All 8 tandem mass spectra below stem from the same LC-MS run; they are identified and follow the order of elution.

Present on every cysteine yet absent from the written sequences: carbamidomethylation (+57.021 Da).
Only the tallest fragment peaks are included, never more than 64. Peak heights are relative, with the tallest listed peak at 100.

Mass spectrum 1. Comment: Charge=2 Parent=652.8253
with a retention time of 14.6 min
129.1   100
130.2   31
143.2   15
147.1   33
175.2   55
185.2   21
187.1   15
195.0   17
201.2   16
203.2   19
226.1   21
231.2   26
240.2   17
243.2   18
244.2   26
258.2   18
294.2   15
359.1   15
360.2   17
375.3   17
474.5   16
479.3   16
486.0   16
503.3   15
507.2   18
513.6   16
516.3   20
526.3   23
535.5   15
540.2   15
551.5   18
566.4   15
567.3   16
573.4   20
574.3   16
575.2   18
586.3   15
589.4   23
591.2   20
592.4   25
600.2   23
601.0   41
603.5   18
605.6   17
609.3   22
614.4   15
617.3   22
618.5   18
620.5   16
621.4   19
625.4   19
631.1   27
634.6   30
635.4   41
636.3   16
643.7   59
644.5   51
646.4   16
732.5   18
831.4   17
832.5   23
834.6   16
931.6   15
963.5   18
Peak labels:
175.2 → y1 +R
375.3 → y3 +TV
474.5 → y4 +V
732.5 → y6 +EE
187.1 → b2 +VS
573.4 → b5 +RDD
831.4 → b7 +EE
586.3 → y5-NH3
603.5 → y5 or y10^2
643.7 → parent-H2O^2
Sequence: VSRDDEEVTVR
Confidence: confident
Formula: C52H89N17O22 | Monoisotopic mass: 1303.6368 Da | Intensity explained: 17% | Precursor neutral mass: 1303.636 Da

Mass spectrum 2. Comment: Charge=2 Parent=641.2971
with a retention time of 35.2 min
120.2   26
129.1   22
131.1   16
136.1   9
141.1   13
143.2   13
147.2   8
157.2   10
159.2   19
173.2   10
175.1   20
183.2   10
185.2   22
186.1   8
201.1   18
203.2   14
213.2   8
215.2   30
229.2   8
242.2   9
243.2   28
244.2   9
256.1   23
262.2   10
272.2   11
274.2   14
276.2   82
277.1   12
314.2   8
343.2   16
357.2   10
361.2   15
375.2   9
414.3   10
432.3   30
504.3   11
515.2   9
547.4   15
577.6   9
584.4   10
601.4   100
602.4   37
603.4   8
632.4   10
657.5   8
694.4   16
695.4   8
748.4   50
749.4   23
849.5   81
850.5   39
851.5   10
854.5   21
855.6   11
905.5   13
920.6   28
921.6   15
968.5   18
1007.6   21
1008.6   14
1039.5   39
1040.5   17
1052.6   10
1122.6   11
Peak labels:
175.1 → y1 +R
262.2 → y2 +S
375.2 → y3 +I
432.3 → y4 +G
547.4 → y5 +D
274.2 → y5^2
694.4 → y6 +F
854.5 → y7 +C
968.5 → y8 +N
1039.5 → y9 +A
243.2 → b2 +LE
314.2 → b3 +A
157.2 → y1-H2O
414.3 → y4-H2O
215.2 → a2
632.4 → parent-H2O^2
120.2 → immonium F
695.4 → y6 13C
855.6 → y7 13C
1040.5 → y9 13C
Sequence: LEANCFDGISR
Confidence: confident
Formula: C53H84N16O19S | Monoisotopic mass: 1280.5819 Da | Intensity explained: 28% | Precursor neutral mass: 1280.580 Da

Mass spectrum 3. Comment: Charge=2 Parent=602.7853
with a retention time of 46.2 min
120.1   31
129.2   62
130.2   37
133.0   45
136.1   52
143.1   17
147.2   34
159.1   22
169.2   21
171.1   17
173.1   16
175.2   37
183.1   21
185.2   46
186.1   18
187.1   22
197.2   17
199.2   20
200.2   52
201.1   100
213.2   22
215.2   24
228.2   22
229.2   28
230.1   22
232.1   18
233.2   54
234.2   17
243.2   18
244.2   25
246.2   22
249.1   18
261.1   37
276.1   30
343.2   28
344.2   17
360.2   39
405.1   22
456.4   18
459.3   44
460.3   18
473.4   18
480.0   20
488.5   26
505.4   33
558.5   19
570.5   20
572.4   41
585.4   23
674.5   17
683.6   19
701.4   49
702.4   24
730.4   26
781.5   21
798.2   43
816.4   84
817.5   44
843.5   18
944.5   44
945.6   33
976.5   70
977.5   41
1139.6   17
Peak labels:
175.2 → y1 +R
246.2 → y2 +A
360.2 → y3 +N
459.3 → y4 +V
572.4 → y5 +L
701.4 → y6 +E
816.4 → y7 +D
976.5 → y8 +C
229.2 → b2 +DL
228.2 → y2-H2O
343.2 → y3-NH3
201.1 → a2
460.3 → y4 13C
702.4 → y6 13C
817.5 → y7 13C
977.5 → y8 13C
Sequence: DLCDELVNAR
Confidence: confident
Formula: C48H81N15O19S | Monoisotopic mass: 1203.5554 Da | Intensity explained: 35% | Precursor neutral mass: 1203.556 Da

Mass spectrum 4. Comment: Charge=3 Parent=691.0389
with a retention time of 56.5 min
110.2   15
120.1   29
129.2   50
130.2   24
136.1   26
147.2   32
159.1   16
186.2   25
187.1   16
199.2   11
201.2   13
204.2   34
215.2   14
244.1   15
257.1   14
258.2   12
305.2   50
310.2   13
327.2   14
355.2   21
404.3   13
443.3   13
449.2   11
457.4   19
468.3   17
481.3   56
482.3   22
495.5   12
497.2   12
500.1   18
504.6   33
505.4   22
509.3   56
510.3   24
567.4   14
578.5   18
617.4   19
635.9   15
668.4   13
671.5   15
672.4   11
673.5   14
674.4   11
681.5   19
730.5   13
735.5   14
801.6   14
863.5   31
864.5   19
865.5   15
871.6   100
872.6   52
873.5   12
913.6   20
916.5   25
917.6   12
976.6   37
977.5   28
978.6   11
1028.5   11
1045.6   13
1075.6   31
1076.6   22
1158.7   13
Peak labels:
147.2 → y1 +K
617.4 → y5
730.5 → y6 +I
916.5 → y8 +DA
1045.6 → y9 +E
1158.7 → y10 +L
913.6 → b8
457.4 → b8^2
578.5 → b10^2 +LE
671.5 → b12^2 +DA
129.2 → y1-H2O
504.6 → y4 or b9-H2O^2
801.6 → y7 or y14^2
917.6 → y8 13C
Sequence: AKNRLNSELEDAIIDLEK
Confidence: probable
Formula: C88H151N25O32 | Monoisotopic mass: 2070.0957 Da | Intensity explained: 21% | Precursor neutral mass: 2070.095 Da

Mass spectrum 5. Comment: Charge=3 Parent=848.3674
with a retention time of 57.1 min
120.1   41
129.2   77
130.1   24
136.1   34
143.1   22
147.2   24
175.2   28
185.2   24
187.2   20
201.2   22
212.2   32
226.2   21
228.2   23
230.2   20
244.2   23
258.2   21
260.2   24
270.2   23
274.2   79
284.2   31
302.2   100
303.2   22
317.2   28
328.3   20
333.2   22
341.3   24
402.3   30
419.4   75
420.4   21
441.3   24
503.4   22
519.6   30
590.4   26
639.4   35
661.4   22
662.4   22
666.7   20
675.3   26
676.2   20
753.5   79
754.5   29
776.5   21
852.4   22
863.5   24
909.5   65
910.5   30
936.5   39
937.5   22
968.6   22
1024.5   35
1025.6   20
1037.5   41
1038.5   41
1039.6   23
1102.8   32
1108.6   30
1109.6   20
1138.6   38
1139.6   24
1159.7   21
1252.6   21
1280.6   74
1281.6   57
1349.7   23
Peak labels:
175.2 → y1 +R
419.4 → y3 +PF
639.4 → y5 +GY
753.5 → y6 +N
852.4 → y7 +V
909.5 → y8 +G
1024.5 → y9 +D
1138.6 → y10 +N
1252.6 → y11 +N
1349.7 → y12 +P
675.3 → y12^2
260.2 → b2 +VC
317.2 → b3 +G
590.4 → b5 +LC
968.6 → y18-H2O^2
1102.8 → b21-H2O^2
402.3 → y3-NH3 or a4
120.1 → immonium F
136.1 → immonium Y
420.4 → y3 13C
754.5 → y6 13C
910.5 → y8 13C
1025.6 → y9 13C
1139.6 → y10 13C
Sequence: VCGLCGNFDGNPNNDGVNGYPFR
Confidence: confident
Formula: C107H155N33O36S2 | Monoisotopic mass: 2542.0754 Da | Intensity explained: 39% | Precursor neutral mass: 2542.080 Da

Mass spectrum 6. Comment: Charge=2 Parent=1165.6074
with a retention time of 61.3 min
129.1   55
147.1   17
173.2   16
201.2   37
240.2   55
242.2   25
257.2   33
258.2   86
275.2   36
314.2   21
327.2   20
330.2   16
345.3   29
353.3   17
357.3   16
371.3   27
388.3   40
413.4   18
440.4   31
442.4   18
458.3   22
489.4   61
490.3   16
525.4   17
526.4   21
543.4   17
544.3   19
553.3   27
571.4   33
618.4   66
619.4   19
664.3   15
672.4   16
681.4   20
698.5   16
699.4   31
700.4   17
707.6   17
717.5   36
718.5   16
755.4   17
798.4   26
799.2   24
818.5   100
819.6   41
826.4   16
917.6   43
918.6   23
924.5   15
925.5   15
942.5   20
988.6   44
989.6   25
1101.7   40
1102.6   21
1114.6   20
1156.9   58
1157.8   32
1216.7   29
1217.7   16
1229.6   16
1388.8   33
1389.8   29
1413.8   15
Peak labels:
147.1 → y1 +K
275.2 → y2 +Q
388.3 → y3 +L
489.4 → y4 +T
618.4 → y5 +E
717.5 → y6 +V
818.5 → y7 +T
917.6 → y8 +V
988.6 → y9 +A
1101.7 → y10 +L
1216.7 → y11 +D
1388.8 → y13 +GD
258.2 → b2 +EK
345.3 → b3 +S
458.3 → b4 +L
571.4 → b5 +L
699.4 → b6 +Q
942.5 → b8 +NE
1114.6 → b10 +GD
1229.6 → b11 +D
1413.8 → b13 +LA
707.6 → b13^2
129.1 → y1-H2O
257.2 → y2-H2O
371.3 → y3-NH3
240.2 → b2-H2O
327.2 → b3-H2O
440.4 → b4-H2O
553.3 → b5-H2O
681.4 → b6-H2O
924.5 → b8-H2O
925.5 → b8-NH3
543.4 → a5
1156.9 → parent-H2O^2
490.3 → y4 13C
619.4 → y5 13C
700.4 → b6 13C
718.5 → y6 13C
819.6 → y7 13C
918.6 → y8 13C
989.6 → y9 13C
1102.6 → y10 13C
1217.7 → y11 13C
1389.8 → y13 13C
Sequence: EKSLLQNEGDDLAVTVETLQK
Confidence: confident
Formula: C99H168N26O38 | Monoisotopic mass: 2329.2013 Da | Intensity explained: 78% | Precursor neutral mass: 2329.200 Da

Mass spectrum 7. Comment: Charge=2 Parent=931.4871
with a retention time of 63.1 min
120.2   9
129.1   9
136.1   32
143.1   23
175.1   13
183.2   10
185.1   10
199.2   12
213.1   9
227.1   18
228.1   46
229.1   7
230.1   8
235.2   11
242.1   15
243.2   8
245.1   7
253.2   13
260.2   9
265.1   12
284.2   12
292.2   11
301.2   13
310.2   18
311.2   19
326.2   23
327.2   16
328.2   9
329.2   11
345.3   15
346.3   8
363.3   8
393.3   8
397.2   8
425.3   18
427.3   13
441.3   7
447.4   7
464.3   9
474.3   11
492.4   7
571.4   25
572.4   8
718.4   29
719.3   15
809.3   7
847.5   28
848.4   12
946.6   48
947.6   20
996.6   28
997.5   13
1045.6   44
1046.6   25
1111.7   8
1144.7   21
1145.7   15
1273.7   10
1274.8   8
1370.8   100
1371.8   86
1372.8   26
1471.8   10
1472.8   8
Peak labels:
175.1 → y1 +R
345.3 → y3 +AV
571.4 → y5 +PE
847.5 → y7 +EF
946.6 → y8 +V
1045.6 → y9 +V
1144.7 → y10 +V
1370.8 → y12 +PE
1471.8 → y13 +T
129.1 → b2 +AG
228.1 → b3 +V
492.4 → b5 +YT
363.3 → a4
464.3 → a5
474.3 → y4 or b5-H2O
718.4 → b7 or y6
1273.7 → y11 or b12-H2O
120.2 → immonium F
136.1 → immonium Y
572.4 → y5 13C
848.4 → y7 13C
947.6 → y8 13C
1046.6 → y9 13C
1145.7 → y10 13C
1371.8 → y12 13C
1472.8 → y13 13C
Sequence: AGVYTPEVVVEFPEAVR
Confidence: confident
Formula: C86H132N20O26 | Monoisotopic mass: 1860.9622 Da | Intensity explained: 58% | Precursor neutral mass: 1860.960 Da

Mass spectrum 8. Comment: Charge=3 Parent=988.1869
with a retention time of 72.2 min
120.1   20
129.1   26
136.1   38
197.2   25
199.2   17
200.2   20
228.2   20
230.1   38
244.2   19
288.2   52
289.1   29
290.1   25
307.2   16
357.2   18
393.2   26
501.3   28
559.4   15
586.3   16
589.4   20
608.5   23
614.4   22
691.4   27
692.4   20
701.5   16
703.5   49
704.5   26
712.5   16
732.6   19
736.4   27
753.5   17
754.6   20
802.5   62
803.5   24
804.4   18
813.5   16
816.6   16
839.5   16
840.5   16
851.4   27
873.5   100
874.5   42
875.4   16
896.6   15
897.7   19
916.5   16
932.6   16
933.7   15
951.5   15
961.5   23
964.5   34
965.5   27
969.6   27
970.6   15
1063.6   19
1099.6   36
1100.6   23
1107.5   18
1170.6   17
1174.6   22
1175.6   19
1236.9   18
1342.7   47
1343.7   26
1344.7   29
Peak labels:
288.2 → y2 +LR
589.4 → y5 +GED
703.5 → y6 +N
802.5 → y7 +V
873.5 → y8 +A
1099.6 → y10 +IL
1170.6 → y11 +A
1342.7 → y13 +GD
559.4 → b5
701.5 → b7 +AA
816.6 → b8 +D
1174.6 → b11 +QTE
1344.7 → b13 +GL
754.6 → b14^2 +Y
839.5 → b16^2 +IG
932.6 → b18^2 +DA
916.5 → a9
120.1 → immonium F
136.1 → immonium Y
704.5 → y6 13C
803.5 → y7 13C
874.5 → y8 13C
1100.6 → y10 13C
1175.6 → b11 13C
1343.7 → y13 13C
Sequence: IFKGLAADQTEGLYIGDAILAVNGEDLR
Confidence: confident
Formula: C132H212N34O43 | Monoisotopic mass: 2961.5448 Da | Intensity explained: 48% | Precursor neutral mass: 2961.539 Da

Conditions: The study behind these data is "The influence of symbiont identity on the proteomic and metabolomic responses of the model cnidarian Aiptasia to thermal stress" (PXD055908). Origin (species): Exaiptasia diaphana. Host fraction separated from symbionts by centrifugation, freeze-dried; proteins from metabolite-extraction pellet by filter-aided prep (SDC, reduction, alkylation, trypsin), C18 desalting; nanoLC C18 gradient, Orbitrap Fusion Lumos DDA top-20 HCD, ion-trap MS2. Sample details: material: host tissue fraction (symbionts removed). Peptides were generated by digestion with trypsin. Mass spectrometer: Orbitrap Fusion Lumos. Fragmentation method: HCD. The fragment scans are low resolution (about ±0.5 m/z).